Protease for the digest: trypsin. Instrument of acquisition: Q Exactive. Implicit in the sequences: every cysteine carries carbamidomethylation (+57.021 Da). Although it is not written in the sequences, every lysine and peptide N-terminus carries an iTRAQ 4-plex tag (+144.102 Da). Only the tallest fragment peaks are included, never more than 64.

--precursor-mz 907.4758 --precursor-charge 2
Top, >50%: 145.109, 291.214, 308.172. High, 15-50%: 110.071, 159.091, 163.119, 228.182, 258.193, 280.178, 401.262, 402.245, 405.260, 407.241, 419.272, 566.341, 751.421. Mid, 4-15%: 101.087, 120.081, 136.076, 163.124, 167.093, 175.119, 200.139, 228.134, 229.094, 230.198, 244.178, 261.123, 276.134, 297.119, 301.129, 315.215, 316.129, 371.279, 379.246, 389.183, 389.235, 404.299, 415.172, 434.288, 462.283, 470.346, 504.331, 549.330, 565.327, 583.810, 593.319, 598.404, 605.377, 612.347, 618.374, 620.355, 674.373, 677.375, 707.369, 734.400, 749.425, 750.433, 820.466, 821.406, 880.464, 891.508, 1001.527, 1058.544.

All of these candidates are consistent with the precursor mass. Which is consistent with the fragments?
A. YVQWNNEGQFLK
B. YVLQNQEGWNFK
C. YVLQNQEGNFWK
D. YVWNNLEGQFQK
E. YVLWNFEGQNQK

Candidate D. Match counts for b and y ions: 4 for A, 3 for B, 3 for C, 10 for D and 4 for E.

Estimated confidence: 0.99
Marked peaks:
- y1, 291.214
- y2, 419.272
- y3, 566.341
- y5, 751.421
- y6, 880.464
- b1, 308.172
- b2, 407.241
- b3, 593.319
- b4, 707.369
- b5, 821.406
- y2-H2O, 401.262
- y2-NH3, 402.245
- y4-NH3, 677.375
- y5-NH3, 734.400
- a1, 280.178
- a2, 379.246
- a3, 565.327
- int. NL-CO, 200.139
- int. NL, 228.134
- int. NN, 229.094
- int. QF, 276.134
- int. WN, 301.129
- int. WNN, 415.172
- immonium F, 120.081
- immonium Y, 136.076
- immonium W, 159.091
- cleaved tag, 145.109